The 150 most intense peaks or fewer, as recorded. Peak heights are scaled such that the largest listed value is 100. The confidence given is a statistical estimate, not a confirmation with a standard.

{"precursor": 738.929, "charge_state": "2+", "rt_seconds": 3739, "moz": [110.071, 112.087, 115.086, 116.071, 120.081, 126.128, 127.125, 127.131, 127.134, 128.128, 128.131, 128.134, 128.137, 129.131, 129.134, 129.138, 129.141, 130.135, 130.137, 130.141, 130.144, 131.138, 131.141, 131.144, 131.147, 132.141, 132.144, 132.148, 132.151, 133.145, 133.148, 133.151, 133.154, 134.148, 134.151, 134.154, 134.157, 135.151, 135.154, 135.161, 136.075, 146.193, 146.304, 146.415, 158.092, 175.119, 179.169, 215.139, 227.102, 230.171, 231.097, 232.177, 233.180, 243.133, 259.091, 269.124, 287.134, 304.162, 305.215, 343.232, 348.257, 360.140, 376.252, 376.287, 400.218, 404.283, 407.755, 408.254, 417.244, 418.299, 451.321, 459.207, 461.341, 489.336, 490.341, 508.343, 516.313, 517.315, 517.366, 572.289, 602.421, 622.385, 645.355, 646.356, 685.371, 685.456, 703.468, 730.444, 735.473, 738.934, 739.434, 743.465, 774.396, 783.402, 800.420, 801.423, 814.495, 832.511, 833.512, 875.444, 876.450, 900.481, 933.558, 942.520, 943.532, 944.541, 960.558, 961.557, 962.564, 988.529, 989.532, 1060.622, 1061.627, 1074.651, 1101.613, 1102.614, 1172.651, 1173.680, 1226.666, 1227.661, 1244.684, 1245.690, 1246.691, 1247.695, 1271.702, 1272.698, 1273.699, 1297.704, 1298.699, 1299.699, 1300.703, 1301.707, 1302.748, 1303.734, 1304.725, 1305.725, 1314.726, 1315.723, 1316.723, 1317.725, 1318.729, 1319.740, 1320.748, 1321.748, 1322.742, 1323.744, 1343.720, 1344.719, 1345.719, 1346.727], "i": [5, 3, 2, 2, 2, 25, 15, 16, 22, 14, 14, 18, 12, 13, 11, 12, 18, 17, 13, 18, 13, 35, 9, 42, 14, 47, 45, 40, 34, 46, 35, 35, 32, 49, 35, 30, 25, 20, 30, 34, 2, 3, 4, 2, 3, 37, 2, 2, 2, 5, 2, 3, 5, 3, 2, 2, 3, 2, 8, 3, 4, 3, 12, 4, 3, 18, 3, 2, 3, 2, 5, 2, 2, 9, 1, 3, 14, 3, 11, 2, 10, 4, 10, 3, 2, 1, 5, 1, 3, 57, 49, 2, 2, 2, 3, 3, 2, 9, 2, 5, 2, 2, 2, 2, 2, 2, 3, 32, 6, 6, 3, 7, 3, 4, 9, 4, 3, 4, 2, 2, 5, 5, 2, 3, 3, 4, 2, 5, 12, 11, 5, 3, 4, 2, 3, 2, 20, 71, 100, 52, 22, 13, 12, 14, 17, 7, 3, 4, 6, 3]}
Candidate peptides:
1. [+304.2071]-ALLTEEVLER 0.90
Mods: a TMTpro tag on the N-terminus | Explained intensity: 69% | Bonds covered: 9 of 9 | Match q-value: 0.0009 | Organism: Homo sapiens | Precursor neutral mass: 1475.843 Da | Order not fixed by the main ion series: none
Fragment matches:
175.119 y1 +R
304.162 y2 +E
417.244 y3 +L
516.313 y4 +V
645.355 y5 +E
774.396 y6 +E
875.444 y7 +T
988.529 y8 +L
1101.613 y9 +L
376.252 b1 +[+304.2071]-A
489.336 b2 +L
602.421 b3 +L
703.468 b4 +T
832.511 b5 +E
961.557 b6 +E
1060.622 b7 +V
1302.748 b9 +LE
158.092 y1-NH3
287.134 y2-NH3
400.218 y3-NH3
685.456 b4-H2O
814.495 b5-H2O
348.257 a1
461.341 a2
933.558 a6
738.934 precursor²⁺
360.140 internal TEE
459.207 internal TEEV
112.087 immonium R-NH3
305.215 intact tag
126.128 reporter
127.125 reporter
127.131 reporter
127.134 reporter
128.128 reporter
128.131 reporter
128.134 reporter
128.137 reporter
129.131 reporter
129.134 reporter
129.138 reporter
129.141 reporter
130.135 reporter
130.137 reporter
130.141 reporter
130.144 reporter
131.138 reporter
131.141 reporter
131.144 reporter
131.147 reporter
132.141 reporter
132.144 reporter
132.148 reporter
132.151 reporter
133.145 reporter
133.148 reporter
133.151 reporter
133.154 reporter
134.148 reporter
134.151 reporter
134.154 reporter
134.157 reporter
135.151 reporter
135.154 reporter
135.161 reporter
490.341 b2 13C
517.315 y4 13C
646.356 y5 13C
739.434 precursor²⁺ 13C
833.512 b5 13C
876.450 y7 13C
962.564 b6 13C
989.532 y8 13C
1061.627 b7 13C
1102.614 y9 13C

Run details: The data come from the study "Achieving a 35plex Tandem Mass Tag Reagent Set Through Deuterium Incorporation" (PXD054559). The material is from Homo sapiens. The sample: material: cells. Digestion enzyme: trypsin. Precursor fragmentation: HCD.